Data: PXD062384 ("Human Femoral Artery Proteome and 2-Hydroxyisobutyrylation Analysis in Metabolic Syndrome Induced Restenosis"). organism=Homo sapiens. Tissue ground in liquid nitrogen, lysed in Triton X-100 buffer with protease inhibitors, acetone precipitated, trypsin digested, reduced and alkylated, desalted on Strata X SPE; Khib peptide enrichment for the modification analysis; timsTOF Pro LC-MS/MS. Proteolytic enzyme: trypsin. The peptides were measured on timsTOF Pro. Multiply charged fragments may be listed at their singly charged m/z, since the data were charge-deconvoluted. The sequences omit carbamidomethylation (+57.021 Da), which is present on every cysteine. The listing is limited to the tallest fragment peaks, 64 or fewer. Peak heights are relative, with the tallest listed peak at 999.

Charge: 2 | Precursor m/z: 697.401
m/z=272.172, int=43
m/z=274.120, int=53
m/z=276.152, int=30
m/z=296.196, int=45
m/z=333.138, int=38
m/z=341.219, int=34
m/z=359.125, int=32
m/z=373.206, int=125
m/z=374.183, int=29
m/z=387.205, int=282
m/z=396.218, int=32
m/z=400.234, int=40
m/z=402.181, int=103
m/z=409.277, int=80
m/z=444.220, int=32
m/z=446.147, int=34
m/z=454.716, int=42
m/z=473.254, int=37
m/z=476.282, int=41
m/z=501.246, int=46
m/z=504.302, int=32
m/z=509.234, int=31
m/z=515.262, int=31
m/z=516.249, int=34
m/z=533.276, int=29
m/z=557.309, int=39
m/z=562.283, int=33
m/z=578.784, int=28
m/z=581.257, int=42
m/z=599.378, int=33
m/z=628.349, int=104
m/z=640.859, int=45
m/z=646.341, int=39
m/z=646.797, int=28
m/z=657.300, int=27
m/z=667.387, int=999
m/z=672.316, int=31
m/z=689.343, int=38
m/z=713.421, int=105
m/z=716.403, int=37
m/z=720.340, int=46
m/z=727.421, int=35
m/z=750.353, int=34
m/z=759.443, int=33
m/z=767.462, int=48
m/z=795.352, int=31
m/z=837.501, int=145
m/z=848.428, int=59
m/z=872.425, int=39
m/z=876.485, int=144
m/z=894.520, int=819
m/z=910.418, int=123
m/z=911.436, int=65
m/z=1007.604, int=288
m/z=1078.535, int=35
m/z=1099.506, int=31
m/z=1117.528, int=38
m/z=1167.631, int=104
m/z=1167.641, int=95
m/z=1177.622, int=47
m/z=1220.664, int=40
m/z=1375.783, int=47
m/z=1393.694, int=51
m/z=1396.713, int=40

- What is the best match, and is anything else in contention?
  ILCIGAVPGLQPR
P(correct): 0.99
Other candidates: none in contention

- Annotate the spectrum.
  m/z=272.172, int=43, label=y2
m/z=274.120, int=53, label=int. LC
m/z=276.152, int=30, label=unknown
m/z=296.196, int=45, label=unknown
m/z=333.138, int=38, label=unknown
m/z=341.219, int=34, label=int. IGAV
m/z=359.125, int=32, label=unknown
m/z=373.206, int=125, label=unknown
m/z=374.183, int=29, label=unknown
m/z=387.205, int=282, label=b3
m/z=396.218, int=32, label=unknown
m/z=400.234, int=40, label=y3
m/z=402.181, int=103, label=int. CIGA
m/z=409.277, int=80, label=unknown
m/z=444.220, int=32, label=unknown
m/z=446.147, int=34, label=unknown
m/z=454.716, int=42, label=unknown
m/z=473.254, int=37, label=unknown
m/z=476.282, int=41, label=unknown
m/z=501.246, int=46, label=unknown
m/z=504.302, int=32, label=y10^2+
m/z=509.234, int=31, label=unknown
m/z=515.262, int=31, label=unknown
m/z=516.249, int=34, label=unknown
m/z=533.276, int=29, label=unknown
m/z=557.309, int=39, label=b5
m/z=562.283, int=33, label=unknown
m/z=578.784, int=28, label=unknown
m/z=581.257, int=42, label=unknown
m/z=599.378, int=33, label=unknown
m/z=628.349, int=104, label=b6
m/z=640.859, int=45, label=y12^2+
m/z=646.341, int=39, label=unknown
m/z=646.797, int=28, label=unknown
m/z=657.300, int=27, label=unknown
m/z=667.387, int=999, label=y6
m/z=672.316, int=31, label=unknown
m/z=689.343, int=38, label=unknown
m/z=713.421, int=105, label=unknown
m/z=716.403, int=37, label=unknown
m/z=720.340, int=46, label=unknown
m/z=727.421, int=35, label=b7
m/z=750.353, int=34, label=unknown
m/z=759.443, int=33, label=unknown
m/z=767.462, int=48, label=unknown
m/z=795.352, int=31, label=unknown
m/z=837.501, int=145, label=y8
m/z=848.428, int=59, label=unknown
m/z=872.425, int=39, label=unknown
m/z=876.485, int=144, label=unknown
m/z=894.520, int=819, label=y9
m/z=910.418, int=123, label=unknown
m/z=911.436, int=65, label=unknown
m/z=1007.604, int=288, label=y10
m/z=1078.535, int=35, label=unknown
m/z=1099.506, int=31, label=unknown
m/z=1117.528, int=38, label=unknown
m/z=1167.631, int=104, label=y11
m/z=1167.641, int=95, label=unknown
m/z=1177.622, int=47, label=unknown
m/z=1220.664, int=40, label=unknown
m/z=1375.783, int=47, label=unknown
m/z=1393.694, int=51, label=unknown
m/z=1396.713, int=40, label=unknown

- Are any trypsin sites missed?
  There are none.

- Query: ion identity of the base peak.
  Ion: y6. m/z: 667.387. Corresponds to the last 6 residues (PGLQPR), charge 1+.

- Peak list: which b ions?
  b3, b5, b6 and b7.